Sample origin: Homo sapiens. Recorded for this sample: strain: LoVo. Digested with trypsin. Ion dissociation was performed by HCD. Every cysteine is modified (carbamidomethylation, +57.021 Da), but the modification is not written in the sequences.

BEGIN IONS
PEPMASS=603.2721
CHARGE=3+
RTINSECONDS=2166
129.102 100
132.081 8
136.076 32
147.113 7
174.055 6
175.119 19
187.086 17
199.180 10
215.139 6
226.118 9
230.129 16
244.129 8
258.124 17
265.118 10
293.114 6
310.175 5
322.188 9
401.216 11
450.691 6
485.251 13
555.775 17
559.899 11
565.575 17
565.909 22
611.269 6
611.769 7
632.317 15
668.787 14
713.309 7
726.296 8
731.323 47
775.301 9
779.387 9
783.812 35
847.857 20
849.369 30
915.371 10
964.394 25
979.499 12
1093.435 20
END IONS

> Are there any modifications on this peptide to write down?
Yes, deamidation on N4.

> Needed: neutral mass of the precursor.
Subtract 1.00728 from the m/z and multiply the result by 3: 1806.794 Da.

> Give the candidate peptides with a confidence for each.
{"IKDN[+0.9840]DKEDGCFYFR": "high, 99%"}

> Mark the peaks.
136.076 is imm Y, 175.119 is y(1), 322.188 is y(2), 485.251 is y(3), 565.575 is y(13)+++, 565.909 is y(13)+++ isotope, 611.269 is y(9)++, 611.769 is y(9)++ isotope, 632.317 is y(4), 668.787 is y(10)++, 726.296 is y(11)++, 775.301 is y(12)-NH3++, 783.812 is y(12)++, 847.857 is y(13)++, 849.369 is y(6), 964.394 is y(7), 1093.435 is y(8)